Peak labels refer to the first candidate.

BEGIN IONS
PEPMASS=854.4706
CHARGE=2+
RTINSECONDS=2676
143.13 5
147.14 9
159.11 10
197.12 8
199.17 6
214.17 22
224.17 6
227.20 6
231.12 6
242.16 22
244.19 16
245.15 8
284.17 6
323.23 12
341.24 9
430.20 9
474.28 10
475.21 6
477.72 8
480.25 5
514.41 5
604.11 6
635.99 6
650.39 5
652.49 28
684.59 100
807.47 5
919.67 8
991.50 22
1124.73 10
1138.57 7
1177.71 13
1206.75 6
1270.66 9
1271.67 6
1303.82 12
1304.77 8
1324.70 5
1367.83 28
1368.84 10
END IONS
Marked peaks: 147.14 (y1); 214.17 (a2); 224.17 (b2-18); 227.20 (y2-17); 242.16 (b2); 244.19 (y2); 323.23 (b3-18); 341.24 (b3); 635.99 (y12(2+)); 684.59 (y13(2+)); 1270.66 (y12); 1271.67 (y12 M+1); 1367.83 (y13); 1368.84 (y13 M+1)
ID: QIVPPADVDVIM[Oxidation]VAPK
Estimated probability: 90%
Also possible: -
Theoretical neutral mass: 1706.9277 Da | Error: -0.6 ppm | Explained intensity: 54% | Backbone bonds with an ion: 5 of 15 | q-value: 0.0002

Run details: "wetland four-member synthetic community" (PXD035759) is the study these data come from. Recorded for this sample: organism: Ruminiclostridium cellulolyticum + Desulfovibrio vulgaris + Methanospirillum hungatei + Methanosaeta concilii; strain: H10 + Hildenborough + JF-1 + GP6; material: cells (quad-culture cell pellet); medium: modified VM medium with 10 g/L cellulose. Digestion of the proteins employed trypsin. Fragment spectra were generated by HCD and measured on LTQ Orbitrap Elite. Fragments were measured at unit resolution, so match them within 0.5 m/z.